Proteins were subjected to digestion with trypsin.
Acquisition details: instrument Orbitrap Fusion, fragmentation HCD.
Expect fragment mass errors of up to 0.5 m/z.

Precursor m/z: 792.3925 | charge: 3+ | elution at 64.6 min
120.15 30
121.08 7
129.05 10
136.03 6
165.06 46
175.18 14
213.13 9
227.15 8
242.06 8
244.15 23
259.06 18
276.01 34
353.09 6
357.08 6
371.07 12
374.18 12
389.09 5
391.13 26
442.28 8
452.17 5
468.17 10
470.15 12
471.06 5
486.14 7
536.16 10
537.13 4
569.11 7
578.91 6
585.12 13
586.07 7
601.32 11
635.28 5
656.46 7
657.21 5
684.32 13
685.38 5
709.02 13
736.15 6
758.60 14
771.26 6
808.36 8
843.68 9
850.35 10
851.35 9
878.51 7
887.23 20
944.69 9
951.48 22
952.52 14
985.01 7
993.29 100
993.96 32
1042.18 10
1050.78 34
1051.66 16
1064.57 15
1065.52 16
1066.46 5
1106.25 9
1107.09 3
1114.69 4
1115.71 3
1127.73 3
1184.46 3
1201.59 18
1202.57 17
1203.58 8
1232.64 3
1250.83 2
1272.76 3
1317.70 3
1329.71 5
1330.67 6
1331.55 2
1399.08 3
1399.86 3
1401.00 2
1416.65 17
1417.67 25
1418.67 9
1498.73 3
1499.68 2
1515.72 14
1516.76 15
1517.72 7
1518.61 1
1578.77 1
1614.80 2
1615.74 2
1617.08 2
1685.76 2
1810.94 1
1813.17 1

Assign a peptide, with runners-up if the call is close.
FQDPDSAVVSQHLTNTVFVDR
Reliability: 99%

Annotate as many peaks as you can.
y(18)^2 = 993.29, y(19)^2 = 1050.78, b(2) = 276.01, b(18)^2 = 993.96, b(3) = 391.13, y(8) = 951.48, y(16)^2 = 887.23, b(2)-NH3 = 259.06, y(10) = 1201.59, y(12) = 1416.65, y(9) = 1064.57, y(13) 13C = 1516.76, y(1) = 175.18, y(8) 13C = 952.52, y(13) = 1515.72, y(13)^2 = 758.60, y(12)^2 = 709.02, b(5)-H2O = 585.12, b(4)-H2O = 470.15, b(3)-NH3 = 374.18, y(10)^2 = 601.32, y(7) = 850.35, y(4) = 536.16, y(15)^2 = 843.68, y(17)^2 = 944.69, y(14)^2 = 808.36, b(5)-H2O 13C = 586.07, b(11)-H2O^2 = 578.91, y(3) = 389.09, y(11) = 1329.71, y(5) = 635.28, y(20)^2 = 1114.69, y(4) 13C = 537.13, y(13)-NH3 = 1498.73, y(13)-NH3 13C = 1499.68, y(14) = 1614.80, y(15) = 1685.76

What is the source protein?
MGC132092 protein (srsf11.S, Q2TAG9), residues 56 to 76.

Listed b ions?
b2, b3 and b18.

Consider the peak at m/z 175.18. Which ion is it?
The peak at m/z 175.18 belongs to y(1), i.e. the last residue (R), charge 1+.